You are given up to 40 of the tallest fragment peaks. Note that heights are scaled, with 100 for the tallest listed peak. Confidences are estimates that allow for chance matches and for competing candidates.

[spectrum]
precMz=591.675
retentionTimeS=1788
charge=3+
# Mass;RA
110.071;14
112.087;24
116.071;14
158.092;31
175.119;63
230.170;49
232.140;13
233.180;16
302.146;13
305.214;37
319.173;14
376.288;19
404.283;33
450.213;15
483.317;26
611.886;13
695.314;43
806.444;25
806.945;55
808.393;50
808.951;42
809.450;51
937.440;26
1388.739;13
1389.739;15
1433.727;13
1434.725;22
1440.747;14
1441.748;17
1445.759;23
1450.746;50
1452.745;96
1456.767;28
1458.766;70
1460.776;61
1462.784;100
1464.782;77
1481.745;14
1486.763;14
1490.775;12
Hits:
1. (tmtpro)-VK(tmtpro)EIGSTMSGR	0.99
Chemical formula: C63[13C]14H135N17[15N]4O23S
Theoretical neutral mass: 1772.0111 Da
Bond coverage: 9 of 10
Fragment assignments:
112.087 Imm-R-NH3
158.092 y1-NH3
175.119 y1
232.140 y2
302.146 y3-NH3
305.214 cleaved tag
319.173 y3
376.288 a1
404.283 b1
450.213 y4
483.317 b3++
611.886 b6++
695.314 y7
808.393 y8
937.440 y9

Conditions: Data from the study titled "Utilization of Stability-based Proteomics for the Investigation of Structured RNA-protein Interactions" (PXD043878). Sample from Homo sapiens. Sample conditions: strain: LNCaP; material: nuclear lysate. Enzyme used for proteolysis: trypsin. The spectra come from Orbitrap Exploris 480, and fragmentation was by HCD.